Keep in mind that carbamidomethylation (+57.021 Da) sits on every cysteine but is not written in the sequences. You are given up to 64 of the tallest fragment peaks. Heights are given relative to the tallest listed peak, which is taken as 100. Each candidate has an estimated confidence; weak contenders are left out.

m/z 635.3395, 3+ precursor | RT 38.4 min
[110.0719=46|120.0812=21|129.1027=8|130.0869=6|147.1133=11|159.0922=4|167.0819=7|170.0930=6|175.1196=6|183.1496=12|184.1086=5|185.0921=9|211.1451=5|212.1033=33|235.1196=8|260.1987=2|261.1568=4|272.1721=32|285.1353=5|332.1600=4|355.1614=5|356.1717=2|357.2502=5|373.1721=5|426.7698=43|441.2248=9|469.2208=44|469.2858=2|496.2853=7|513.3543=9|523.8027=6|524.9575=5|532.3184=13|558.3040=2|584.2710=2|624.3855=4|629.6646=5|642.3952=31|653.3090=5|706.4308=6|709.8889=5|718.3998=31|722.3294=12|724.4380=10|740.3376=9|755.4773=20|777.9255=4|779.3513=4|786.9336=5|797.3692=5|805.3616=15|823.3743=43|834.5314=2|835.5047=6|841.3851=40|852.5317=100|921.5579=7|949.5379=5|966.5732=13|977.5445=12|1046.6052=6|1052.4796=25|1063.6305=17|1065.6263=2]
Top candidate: [Acetyl]-AAFHPSSTPNPLERPIK
Estimated confidence: secure, 99%
Precursor mass error: +0.8 ppm; Intensity explained: 86%; Cleavages seen: 14 of 16; Precursor neutral mass: 1902.997 Da; Order taken from the database: A1-A2, P5-S6
Peak identities:
[110.0719=46 imm H|120.0812=21 imm F|129.1027=8 y1-H2O|130.0869=6 y1-NH3|147.1133=11 y1|159.0922=4 unassigned|167.0819=7 b2-H2O|170.0930=6 unassigned|175.1196=6 unassigned|183.1496=12 PL-CO internal|184.1086=5 PN-CO internal|185.0921=9 b2|211.1451=5 PL internal|212.1033=33 PN internal|235.1196=8 HP internal|260.1987=2 y2|261.1568=4 unassigned|272.1721=32 unassigned|285.1353=5 FH internal|332.1600=4 b3|355.1614=5 unassigned|356.1717=2 AFH internal|357.2502=5 y3|373.1721=5 PSST internal|426.7698=43 y7²⁺|441.2248=9 a4|469.2208=44 b4|469.2858=2 unassigned|496.2853=7 PLER internal|513.3543=9 y4|523.8027=6 y9-NH3²⁺|524.9575=5 y14³⁺|532.3184=13 y9²⁺|558.3040=2 unassigned|584.2710=2 PSSTPN internal|624.3855=4 y5-H2O|629.6646=5 precursor-NH3³⁺|642.3952=31 y5|653.3090=5 b6|706.4308=6 PLERPI internal|709.8889=5 y13-NH3²⁺|718.3998=31 y13²⁺|722.3294=12 b7-H2O|724.4380=10 unassigned|740.3376=9 b7|755.4773=20 y6|777.9255=4 y14-H2O²⁺|779.3513=4 unassigned|786.9336=5 y14²⁺|797.3692=5 unassigned|805.3616=15 unassigned|823.3743=43 b8-H2O|834.5314=2 unassigned|835.5047=6 y7-NH3|841.3851=40 b8|852.5317=100 y7|921.5579=7 unassigned|949.5379=5 y8-NH3|966.5732=13 y8|977.5445=12 unassigned|1046.6052=6 y9-NH3|1052.4796=25 b10|1063.6305=17 y9|1065.6263=2 unassigned]

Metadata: Taxon: Homo sapiens. Fragmentation | HCD.